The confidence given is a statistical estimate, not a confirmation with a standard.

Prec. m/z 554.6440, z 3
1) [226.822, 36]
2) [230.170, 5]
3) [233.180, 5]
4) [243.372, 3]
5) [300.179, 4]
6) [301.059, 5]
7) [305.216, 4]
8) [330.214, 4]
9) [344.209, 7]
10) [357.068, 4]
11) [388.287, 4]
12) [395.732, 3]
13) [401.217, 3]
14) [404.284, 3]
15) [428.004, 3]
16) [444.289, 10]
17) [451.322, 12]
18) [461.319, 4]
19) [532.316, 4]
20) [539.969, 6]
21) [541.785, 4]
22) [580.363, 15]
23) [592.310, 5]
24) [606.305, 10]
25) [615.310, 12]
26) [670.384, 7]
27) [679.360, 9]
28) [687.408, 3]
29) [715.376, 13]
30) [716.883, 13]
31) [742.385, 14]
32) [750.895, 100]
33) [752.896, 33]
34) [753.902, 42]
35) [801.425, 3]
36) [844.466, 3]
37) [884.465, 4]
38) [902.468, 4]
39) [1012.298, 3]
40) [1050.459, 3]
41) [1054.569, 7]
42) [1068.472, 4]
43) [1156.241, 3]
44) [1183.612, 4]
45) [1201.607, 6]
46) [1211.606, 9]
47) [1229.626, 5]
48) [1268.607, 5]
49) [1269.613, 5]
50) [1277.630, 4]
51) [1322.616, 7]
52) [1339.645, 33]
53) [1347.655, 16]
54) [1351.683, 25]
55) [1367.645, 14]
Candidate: (+304.21)-RPEMTYEK(+304.21)
Confidence in the match: near certain
Lower-ranked matches: nothing close
PTMs: a TMTpro tag on the N-terminus and a TMTpro tag on K8; Chemical formula: C61[13C]14H122N14[15N]4O21S; Mass error: -0.1 ppm; Backbone bonds with an ion: 5 of 7; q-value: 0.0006; Neutral mass: 1660.910 Da
Annotated peaks:
y2 580.363
y1 451.322
b7 2+ 606.305
b7 1211.606
b3 2+ 344.209
b3-NH3 670.384
y7 1201.607
b5-NH3 902.468
b6 2+ 541.785
a7 1183.612
b1 461.319
intact tag 305.216
b4-NH3 2+ 401.217
y4 844.466
b4-NH3 801.425
b3 687.408

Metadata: Protein digestion was performed with trypsin. Tandem mass spectra were obtained on Orbitrap Fusion Lumos.